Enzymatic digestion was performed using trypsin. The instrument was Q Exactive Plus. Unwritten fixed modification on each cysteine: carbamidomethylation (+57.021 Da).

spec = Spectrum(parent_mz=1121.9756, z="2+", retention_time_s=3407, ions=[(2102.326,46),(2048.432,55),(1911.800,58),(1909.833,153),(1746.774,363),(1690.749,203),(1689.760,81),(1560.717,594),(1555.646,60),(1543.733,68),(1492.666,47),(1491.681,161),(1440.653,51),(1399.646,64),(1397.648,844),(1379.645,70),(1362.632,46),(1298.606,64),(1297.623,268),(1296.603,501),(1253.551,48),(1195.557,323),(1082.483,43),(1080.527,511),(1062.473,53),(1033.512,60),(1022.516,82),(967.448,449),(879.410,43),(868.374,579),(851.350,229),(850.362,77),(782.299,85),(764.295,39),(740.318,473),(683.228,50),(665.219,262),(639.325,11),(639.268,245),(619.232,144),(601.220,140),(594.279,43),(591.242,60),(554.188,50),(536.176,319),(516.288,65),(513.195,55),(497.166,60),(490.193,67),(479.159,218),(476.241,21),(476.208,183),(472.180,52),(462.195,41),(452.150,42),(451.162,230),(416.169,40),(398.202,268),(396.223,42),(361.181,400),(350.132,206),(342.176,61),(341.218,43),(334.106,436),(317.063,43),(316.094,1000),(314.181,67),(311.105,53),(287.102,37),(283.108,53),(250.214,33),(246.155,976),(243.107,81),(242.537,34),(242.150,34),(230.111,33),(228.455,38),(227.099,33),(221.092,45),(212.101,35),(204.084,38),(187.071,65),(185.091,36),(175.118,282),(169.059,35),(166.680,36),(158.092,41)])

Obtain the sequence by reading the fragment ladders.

At charge 2+, a precursor m/z of 1121.9756 gives a neutral mass of 2241.937 Da.

Start at 19.018 (water plus a proton) and follow the y series from the C-terminus:
y1 175.118: +156.100 = R
y2 246.155: +71.037 = A
y3 361.181: +115.026 = D
y4 476.208: +115.027 = D
y5 639.268: +163.060 = Y
y6 740.318: +101.050 = T
y7 868.374: +128.056 = Q
y8 967.448: +99.074 = V
y9 1080.527: +113.079 = L/I
y10 1195.557: +115.030 = D
y11 1296.603: +101.046 = T
y12 1397.648: +101.045 = T
y13 1560.717: +163.069 = Y
y14 1689.760: +129.043 = E
y15 1746.774: +57.014 = G
y16 1909.833: +163.059 = Y
Subtracting the last y ion from MH+: 333.11 = a gap that could be M(+15.99) + W

From the N-terminus, the b series, with one proton (1.007) as its origin:
b? 187.071: +186.064 = a gap that could be W, or A + D, or E + G
b? 334.106: +147.035 = M(+15.99)
b? 497.166: +163.060 = Y
b? 554.188: +57.022 = G
b? 683.228: +129.040 = E

The steps fix [gap 186.064]M(ox)YGEYTTDLVQTYDDAR, where a mass stands for residues that they leave open. Read L as L or I.

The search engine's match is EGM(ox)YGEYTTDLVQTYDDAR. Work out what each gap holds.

Gap 186.064 -> EG (186.064)
Total: 2241.937 Da calculated, 2241.937 Da from the precursor.

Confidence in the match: secure
Explained peaks: 175.118 is y1+, 246.155 is y2+, 361.181 is y3+, 476.208 is y4+, 639.268 is y5+, 740.318 is y6+, 868.374 is y7+, 967.448 is y8+, 1080.527 is y9+, 1195.557 is y10+, 1296.603 is y11+, 1397.648 is y12+, 1560.717 is y13+, 1689.760 is y14+, 1746.774 is y15+, 1909.833 is y16+, 187.071 is b2+, 334.106 is b3+, 497.166 is b4+, 554.188 is b5+, 683.228 is b6+, 158.092 is y1-NH3+, 850.362 is y7-H2O+, 851.350 is y7-NH3+, 1379.645 is y12-H2O+, 169.059 is b2-H2O+, 316.094 is b3-H2O+, 479.159 is b4-H2O+, 490.193 is b5-CH4SO+, 536.176 is b5-H2O+, 619.232 is b6-CH4SO+, 665.219 is b6-H2O+, 782.299 is b7-CH4SO+, 212.101 is internal QT-H2O, 221.092 is internal YG, 230.111 is internal QT, 283.108 is internal M(ox)Y-CO, 311.105 is internal M(ox)Y, 341.218 is internal LVQ, 350.132 is internal YGE, 513.195 is internal YGEY